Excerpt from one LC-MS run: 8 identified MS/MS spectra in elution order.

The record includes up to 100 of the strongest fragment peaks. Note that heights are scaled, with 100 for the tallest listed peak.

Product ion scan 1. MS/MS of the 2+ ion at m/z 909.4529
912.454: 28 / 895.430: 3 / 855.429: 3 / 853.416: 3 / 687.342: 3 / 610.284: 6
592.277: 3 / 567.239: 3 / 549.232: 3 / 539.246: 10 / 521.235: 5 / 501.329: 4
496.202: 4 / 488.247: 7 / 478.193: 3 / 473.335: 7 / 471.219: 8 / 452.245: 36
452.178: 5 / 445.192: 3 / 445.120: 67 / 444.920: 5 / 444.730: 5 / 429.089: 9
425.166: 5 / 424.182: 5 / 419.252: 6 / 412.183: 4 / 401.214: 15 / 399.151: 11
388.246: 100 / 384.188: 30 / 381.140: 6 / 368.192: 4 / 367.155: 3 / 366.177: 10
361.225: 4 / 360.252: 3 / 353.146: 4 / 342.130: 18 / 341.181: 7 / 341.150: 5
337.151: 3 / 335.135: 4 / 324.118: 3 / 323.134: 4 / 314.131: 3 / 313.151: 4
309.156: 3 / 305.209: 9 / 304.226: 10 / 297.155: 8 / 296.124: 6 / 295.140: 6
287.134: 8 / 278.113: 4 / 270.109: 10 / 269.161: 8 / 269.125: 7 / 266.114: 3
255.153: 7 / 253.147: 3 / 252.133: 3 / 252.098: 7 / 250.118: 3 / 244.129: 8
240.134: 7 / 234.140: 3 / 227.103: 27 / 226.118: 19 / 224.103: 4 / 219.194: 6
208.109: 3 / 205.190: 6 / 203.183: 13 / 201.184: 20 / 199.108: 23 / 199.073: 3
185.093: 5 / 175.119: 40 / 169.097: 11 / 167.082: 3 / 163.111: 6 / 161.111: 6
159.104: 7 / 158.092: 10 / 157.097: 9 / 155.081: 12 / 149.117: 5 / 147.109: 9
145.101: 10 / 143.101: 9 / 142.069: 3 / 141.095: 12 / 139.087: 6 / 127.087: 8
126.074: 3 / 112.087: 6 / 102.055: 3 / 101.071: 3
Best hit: (itraq8)-M(ox)IPEDGPAAQSPER
Estimated probability: 0.99
Fragment annotation:
101.071	immonium Q
102.055	immonium E
112.087	immonium R-NH3
158.092	y1-NH3
175.119	y1
226.118	internal GPA
240.134	internal PAA
270.109	internal DGP
287.134	y2-NH3
295.140	internal QSP-H2O
296.124	internal SPE-H2O
297.155	internal GPAA
305.209	intact tag
313.151	internal QSP
314.131	internal SPE
324.118	internal PED-H2O
341.150	internal DGPA
342.130	internal PED
368.192	internal PAAQ
384.188	y3-NH3
399.151	internal PEDG
401.214	y3
452.245	b1
471.219	y4-NH3
488.247	y4
496.202	internal PEDGP
501.329	b2-CH4SO
567.239	internal PEDGPA
687.342	y6
855.429	y8
895.430	y9-NH3
912.454	y9

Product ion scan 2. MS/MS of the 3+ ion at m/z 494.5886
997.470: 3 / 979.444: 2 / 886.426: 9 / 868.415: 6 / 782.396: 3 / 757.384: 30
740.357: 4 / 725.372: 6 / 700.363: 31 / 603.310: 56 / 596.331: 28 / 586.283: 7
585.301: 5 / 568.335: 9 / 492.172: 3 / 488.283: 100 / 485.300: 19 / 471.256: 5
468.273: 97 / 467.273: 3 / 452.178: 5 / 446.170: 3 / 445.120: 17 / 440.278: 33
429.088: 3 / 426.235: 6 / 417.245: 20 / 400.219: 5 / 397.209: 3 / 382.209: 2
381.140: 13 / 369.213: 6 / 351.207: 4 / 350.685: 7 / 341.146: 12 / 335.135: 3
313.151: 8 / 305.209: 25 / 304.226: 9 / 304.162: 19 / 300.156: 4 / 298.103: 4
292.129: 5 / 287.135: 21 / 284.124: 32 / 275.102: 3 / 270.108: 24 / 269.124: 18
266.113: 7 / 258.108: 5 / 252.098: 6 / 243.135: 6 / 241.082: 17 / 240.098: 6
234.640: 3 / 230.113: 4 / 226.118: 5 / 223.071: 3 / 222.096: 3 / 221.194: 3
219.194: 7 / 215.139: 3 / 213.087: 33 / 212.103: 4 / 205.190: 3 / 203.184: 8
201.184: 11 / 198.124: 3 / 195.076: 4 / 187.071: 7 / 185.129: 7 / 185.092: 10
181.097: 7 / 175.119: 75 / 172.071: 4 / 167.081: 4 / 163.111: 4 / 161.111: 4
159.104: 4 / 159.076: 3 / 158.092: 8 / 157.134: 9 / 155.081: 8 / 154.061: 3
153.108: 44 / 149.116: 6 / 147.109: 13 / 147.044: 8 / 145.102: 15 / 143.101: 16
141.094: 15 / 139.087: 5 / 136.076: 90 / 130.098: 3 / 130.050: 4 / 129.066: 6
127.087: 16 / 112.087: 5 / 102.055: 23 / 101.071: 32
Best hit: (itraq8)-YQEGPDAIER
Estimated probability: 0.99
Fragment annotation:
101.071	immonium Q
102.055	immonium E
112.087	immonium R-NH3
127.087	internal GP-CO
136.076	immonium Y
155.081	internal GP
157.134	internal AI-CO
158.092	y1-NH3
159.076	internal EG-CO
175.119	y1
185.092	internal PD-CO
185.129	internal AI
187.071	internal EG
213.087	internal PD
215.139	internal IE-CO
230.113	internal QE-CO
240.098	internal QE-H2O
243.135	internal IE
258.108	internal QE
266.113	internal EGP-H2O
270.108	internal GPD
284.124	internal EGP
287.135	y2-NH3
300.156	internal DAI
304.162	y2
305.209	intact tag
341.146	internal GPDA
350.685	y6++
397.209	internal PDAI
400.219	y3-NH3
417.245	y3
440.278	a1
468.273	b1
471.256	y4-NH3
488.283	y4
568.335	a2
585.301	y5-H2O
586.283	y5-NH3
596.331	b2
603.310	y5
700.363	y6
725.372	b3
740.357	y7-NH3
757.384	y7
782.396	b4
868.415	y8-H2O
886.426	y8

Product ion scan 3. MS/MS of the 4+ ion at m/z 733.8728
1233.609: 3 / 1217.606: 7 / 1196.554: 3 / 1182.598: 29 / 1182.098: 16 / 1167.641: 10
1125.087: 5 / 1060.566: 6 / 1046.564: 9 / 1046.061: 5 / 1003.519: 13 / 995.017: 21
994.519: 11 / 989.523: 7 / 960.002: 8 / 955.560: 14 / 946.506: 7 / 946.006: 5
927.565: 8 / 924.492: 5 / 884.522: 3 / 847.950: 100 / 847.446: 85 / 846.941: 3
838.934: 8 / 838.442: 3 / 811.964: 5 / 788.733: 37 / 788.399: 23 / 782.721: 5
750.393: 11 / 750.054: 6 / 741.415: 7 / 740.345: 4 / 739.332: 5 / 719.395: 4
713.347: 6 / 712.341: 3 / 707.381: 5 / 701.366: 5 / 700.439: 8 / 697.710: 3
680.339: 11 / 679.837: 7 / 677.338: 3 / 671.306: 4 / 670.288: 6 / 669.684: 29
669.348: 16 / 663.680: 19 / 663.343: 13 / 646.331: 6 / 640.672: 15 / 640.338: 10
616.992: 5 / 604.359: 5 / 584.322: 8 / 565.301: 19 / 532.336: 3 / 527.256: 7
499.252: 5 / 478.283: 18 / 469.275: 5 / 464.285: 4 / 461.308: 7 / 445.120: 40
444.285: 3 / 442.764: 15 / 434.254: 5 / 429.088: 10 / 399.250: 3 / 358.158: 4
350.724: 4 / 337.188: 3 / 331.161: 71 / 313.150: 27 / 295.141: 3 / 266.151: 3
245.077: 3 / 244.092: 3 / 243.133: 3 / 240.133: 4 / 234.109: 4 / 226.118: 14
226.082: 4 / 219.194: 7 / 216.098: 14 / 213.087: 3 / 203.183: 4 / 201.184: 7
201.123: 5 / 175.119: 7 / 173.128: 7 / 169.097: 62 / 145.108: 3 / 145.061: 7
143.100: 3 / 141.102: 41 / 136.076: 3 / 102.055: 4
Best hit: (itraq8)-RPAAPSAPDSARPDPGASLEDAPAPAGS
Estimated probability: 0.99
Fragment annotation:
102.055	immonium E
141.102	internal PA-CO
145.061	y2-H2O
169.097	internal PA
173.128	internal SL-CO
201.123	internal SL
213.087	internal PD
216.098	y3-H2O
226.118	internal PGA
234.109	y3
240.133	internal PAA
243.133	internal LE
245.077	internal ED
266.151	internal PAP
313.150	y4-H2O
331.161	y4
337.188	internal PAAP
350.724	b4++
358.158	internal LED
399.250	b5++
434.254	b6-NH3++
442.764	b6++
461.308	b1
469.275	b7-H2O++
478.283	b7++
499.252	y6
527.256	internal PDSAR
565.301	b14+++
584.322	b9++
640.338	b17+++
640.672	b17+++ isotope
669.348	b18+++
669.684	b18+++ isotope
700.439	b4
741.415	b12++
750.054	b20+++
750.393	b20+++ isotope
788.399	b21+++
788.733	b21+++ isotope
838.442	b14-H2O++
838.934	b14-NH3++
847.446	b14++
847.950	b14++ isotope
884.522	b6
924.492	b16++
927.565	a7
955.560	b7
960.002	b17++
994.519	b18-H2O++
995.017	b18-NH3++
1003.519	b18++
1167.641	b9
1182.098	b21++
1182.598	b21++ isotope
1217.606	b22++

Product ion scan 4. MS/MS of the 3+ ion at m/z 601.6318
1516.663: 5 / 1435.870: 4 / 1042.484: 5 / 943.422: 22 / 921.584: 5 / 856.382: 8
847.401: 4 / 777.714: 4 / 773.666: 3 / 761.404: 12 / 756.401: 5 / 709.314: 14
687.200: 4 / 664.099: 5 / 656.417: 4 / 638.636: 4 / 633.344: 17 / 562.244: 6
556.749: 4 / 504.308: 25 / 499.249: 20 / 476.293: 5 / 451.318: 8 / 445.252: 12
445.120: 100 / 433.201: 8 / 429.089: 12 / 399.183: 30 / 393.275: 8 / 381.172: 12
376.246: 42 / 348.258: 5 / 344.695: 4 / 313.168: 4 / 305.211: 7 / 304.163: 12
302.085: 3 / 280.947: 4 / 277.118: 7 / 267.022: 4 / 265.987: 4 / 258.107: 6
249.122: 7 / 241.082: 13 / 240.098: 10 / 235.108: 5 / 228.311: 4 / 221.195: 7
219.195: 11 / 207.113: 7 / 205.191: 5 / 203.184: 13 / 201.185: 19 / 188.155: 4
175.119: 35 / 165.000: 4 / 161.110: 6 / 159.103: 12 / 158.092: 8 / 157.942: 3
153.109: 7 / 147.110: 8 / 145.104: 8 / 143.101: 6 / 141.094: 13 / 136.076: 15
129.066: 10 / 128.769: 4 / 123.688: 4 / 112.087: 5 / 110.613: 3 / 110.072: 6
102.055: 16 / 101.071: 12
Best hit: (itraq8)-AQEQVSFFEEER
Estimated probability: 0.99
Fragment annotation:
101.071	immonium Q
102.055	immonium E
112.087	immonium R-NH3
158.092	y1-NH3
175.119	y1
304.163	y2
305.211	intact tag
348.258	a1
376.246	b1
433.201	y3
504.308	b2
562.244	y4
633.344	b3
709.314	y5
761.404	b4
856.382	y6
943.422	y7
1042.484	y8

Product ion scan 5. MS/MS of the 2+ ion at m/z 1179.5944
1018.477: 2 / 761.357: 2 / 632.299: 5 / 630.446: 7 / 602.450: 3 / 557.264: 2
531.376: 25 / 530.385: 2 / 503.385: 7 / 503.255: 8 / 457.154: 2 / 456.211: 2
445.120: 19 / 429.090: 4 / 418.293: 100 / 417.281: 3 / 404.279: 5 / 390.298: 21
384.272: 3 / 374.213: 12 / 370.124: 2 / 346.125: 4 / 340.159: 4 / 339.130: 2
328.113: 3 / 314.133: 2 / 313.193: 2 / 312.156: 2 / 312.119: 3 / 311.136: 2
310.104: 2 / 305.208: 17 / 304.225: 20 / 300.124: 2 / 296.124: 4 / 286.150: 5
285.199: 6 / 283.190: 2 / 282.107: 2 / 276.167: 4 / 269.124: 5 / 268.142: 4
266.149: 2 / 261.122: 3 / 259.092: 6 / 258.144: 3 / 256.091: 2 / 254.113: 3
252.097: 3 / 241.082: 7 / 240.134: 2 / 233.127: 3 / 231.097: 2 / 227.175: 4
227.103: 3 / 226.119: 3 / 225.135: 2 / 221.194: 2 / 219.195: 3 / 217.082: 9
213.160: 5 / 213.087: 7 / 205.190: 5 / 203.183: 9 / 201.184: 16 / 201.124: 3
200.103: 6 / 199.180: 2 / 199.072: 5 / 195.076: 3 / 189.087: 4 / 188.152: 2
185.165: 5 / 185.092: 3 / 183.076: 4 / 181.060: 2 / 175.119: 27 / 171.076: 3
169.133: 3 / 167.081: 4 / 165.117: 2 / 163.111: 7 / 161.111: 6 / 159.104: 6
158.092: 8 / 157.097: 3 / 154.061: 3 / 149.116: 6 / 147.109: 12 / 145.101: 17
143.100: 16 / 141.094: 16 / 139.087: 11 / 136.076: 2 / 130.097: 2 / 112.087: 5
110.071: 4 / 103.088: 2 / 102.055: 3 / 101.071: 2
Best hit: (itraq8)-LIVISM(ox)M(ox)ESGLSEEEAQR
Estimated probability: 0.99
Fragment annotation:
101.071	immonium Q
102.055	immonium E
112.087	immonium R-NH3
158.092	y1-NH3
175.119	y1
240.134	internal SGL-H2O
258.144	internal SGL
286.150	y2-NH3
305.208	intact tag
328.113	internal SEE-H2O
346.125	internal SEE
374.213	y3
390.298	a1
418.293	b1
503.255	y4
503.385	a2
531.376	b2
602.450	a3
630.446	b3
632.299	y5
1018.477	y9

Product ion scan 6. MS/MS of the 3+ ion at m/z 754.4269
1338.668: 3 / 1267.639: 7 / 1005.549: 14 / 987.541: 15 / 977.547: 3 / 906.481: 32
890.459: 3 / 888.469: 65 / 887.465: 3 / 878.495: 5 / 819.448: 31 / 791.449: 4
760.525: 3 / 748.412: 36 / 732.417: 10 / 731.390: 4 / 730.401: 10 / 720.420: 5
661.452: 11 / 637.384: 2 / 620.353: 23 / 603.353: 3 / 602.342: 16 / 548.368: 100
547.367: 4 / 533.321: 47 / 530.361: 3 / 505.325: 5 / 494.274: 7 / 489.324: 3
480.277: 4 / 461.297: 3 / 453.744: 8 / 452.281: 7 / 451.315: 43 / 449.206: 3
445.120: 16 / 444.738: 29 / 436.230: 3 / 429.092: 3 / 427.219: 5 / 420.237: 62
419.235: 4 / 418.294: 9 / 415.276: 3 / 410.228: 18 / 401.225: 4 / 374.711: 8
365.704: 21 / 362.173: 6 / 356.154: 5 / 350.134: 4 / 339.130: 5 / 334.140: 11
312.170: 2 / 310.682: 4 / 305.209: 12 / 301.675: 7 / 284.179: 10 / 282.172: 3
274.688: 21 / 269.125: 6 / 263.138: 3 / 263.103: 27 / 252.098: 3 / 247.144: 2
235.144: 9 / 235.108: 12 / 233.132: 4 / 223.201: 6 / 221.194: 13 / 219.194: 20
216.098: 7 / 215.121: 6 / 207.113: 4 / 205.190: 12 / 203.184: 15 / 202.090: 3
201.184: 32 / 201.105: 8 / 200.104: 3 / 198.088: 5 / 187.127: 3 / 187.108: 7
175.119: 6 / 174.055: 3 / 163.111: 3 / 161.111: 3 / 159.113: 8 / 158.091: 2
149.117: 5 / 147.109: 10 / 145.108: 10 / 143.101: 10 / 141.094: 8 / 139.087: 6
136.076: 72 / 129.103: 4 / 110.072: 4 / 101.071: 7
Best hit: (itraq8)-DISEASVFNAYVLPK(itraq8)
Estimated probability: 0.99
Fragment annotation:
136.076	immonium Y
274.688	y2++
305.209	intact tag
420.237	b1
451.315	y1
505.325	a2
530.361	y2-H2O
533.321	b2
548.368	y2
602.342	b3-H2O
603.353	b3-H2O isotope
620.353	b3
661.452	y3
731.390	b4-H2O
748.412	precursor-H2O+++
760.525	y4
1267.639	b9
1338.668	b10

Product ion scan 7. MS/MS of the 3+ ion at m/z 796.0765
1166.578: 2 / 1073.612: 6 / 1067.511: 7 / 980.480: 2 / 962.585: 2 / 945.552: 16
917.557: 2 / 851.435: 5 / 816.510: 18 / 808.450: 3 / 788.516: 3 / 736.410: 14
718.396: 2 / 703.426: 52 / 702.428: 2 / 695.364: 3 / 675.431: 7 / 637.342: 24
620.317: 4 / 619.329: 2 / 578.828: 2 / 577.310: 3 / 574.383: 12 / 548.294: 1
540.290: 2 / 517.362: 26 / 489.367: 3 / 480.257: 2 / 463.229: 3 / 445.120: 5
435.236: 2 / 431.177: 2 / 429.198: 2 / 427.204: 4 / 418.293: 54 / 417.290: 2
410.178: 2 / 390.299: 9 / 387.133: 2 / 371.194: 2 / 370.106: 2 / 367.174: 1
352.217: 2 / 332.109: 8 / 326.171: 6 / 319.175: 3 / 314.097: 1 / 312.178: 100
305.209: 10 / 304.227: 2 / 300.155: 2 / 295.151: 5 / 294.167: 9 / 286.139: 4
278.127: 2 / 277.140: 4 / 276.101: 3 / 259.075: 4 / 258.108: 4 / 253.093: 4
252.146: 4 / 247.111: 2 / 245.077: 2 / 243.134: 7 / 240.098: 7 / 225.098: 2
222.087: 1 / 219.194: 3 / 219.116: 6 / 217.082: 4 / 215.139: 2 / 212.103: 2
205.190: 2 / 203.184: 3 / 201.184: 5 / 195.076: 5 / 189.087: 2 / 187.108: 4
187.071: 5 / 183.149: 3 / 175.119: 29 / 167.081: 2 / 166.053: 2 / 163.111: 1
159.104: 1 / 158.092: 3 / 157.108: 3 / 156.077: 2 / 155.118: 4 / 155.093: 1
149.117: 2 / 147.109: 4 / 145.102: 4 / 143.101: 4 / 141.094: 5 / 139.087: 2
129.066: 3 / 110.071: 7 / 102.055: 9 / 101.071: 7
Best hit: (itraq8)-IVGELEQM(ox)VSEDVPLDHR
Estimated probability: 0.99
Fragment annotation:
101.071	immonium Q
102.055	immonium E
110.071	immonium H
157.108	y1-H2O
158.092	y1-NH3
175.119	y1
187.071	internal GE
187.108	internal VS
189.087	internal SE-CO
215.139	internal EL-CO
217.082	internal SE
219.116	internal M(ox)V-CO
225.098	internal DH-CO
240.098	internal EQ-H2O
243.134	internal EL
245.077	internal ED
247.111	internal M(ox)V
253.093	internal DH
258.108	internal EQ
276.101	internal QM(ox)
286.139	internal VGE
294.167	y2-H2O
295.151	y2-NH3
300.155	internal GEL
305.209	intact tag
312.178	y2
314.097	internal SED-H2O
319.175	y5++
326.171	internal PLD
332.109	internal SED
371.194	internal LEQ
390.299	a1
410.178	y3-NH3
418.293	b1
427.204	y3
429.198	internal GELE
431.177	internal VSED
463.229	internal PLDH
489.367	a2
517.362	b2
540.290	y4
574.383	b3
619.329	y5-H2O
620.317	y5-NH3
637.342	y5
675.431	a4
703.426	b4
718.396	y6-H2O
736.410	y6
788.516	a5
816.510	b5
851.435	y7
917.557	a6
945.552	b6
980.480	y8
1067.511	y9
1073.612	b7
1166.578	y10

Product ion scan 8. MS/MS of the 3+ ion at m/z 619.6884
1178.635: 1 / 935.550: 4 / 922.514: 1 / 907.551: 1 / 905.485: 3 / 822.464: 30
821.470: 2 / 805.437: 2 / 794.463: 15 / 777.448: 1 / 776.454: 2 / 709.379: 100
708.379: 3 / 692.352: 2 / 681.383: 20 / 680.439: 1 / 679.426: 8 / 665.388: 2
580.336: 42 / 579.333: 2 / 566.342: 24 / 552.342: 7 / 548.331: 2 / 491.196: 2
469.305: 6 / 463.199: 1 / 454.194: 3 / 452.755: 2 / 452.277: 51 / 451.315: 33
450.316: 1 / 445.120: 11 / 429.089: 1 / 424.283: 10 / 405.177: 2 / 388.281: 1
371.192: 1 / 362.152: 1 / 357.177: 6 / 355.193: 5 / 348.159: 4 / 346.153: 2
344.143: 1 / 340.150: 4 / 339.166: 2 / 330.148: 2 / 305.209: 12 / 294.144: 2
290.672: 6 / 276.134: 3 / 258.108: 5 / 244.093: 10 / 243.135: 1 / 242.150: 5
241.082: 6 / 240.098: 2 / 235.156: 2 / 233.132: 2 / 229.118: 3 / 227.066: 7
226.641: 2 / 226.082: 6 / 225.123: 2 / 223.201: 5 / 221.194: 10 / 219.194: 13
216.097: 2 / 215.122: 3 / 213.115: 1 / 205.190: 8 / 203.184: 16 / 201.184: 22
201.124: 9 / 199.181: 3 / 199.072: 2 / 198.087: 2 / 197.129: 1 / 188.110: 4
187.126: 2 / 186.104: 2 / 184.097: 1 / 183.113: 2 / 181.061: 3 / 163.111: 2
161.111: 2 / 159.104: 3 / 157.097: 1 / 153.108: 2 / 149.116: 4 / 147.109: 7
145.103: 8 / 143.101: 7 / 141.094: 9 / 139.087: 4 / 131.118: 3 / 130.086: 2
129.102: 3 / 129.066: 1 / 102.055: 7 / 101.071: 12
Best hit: (itraq8)-FQELLQDLDK(itraq8)
Estimated probability: 0.99
Fragment annotation:
101.071	immonium Q
102.055	immonium E
201.124	internal DL-CO
216.097	internal QD-CO
225.123	internal EL-H2O
229.118	internal DL
240.098	internal QE-H2O
242.150	internal LQ
243.135	internal EL
244.093	internal QD
258.108	internal QE
305.209	intact tag
344.143	internal DLD
357.177	internal LQD
371.192	internal QEL
424.283	a1
451.315	y1
452.277	b1
452.755	y5-H2O++
548.331	y2-H2O
552.342	a2
566.342	y2
580.336	b2
679.426	y3
680.439	y3 isotope
681.383	a3
692.352	b3-NH3
709.379	b3
776.454	y4-H2O
777.448	y4-H2O isotope
794.463	y4
805.437	b4-NH3
822.464	b4
905.485	y5-NH3
907.551	a5
922.514	y5
935.550	b5
1178.635	b7

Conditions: Organism: Rattus rattus. Sample details: material: INS-1E insulinoma cells; strain: INS-1E. Enzyme: trypsin. MS2 spectra: HCD, acquired on LTQ Orbitrap Velos.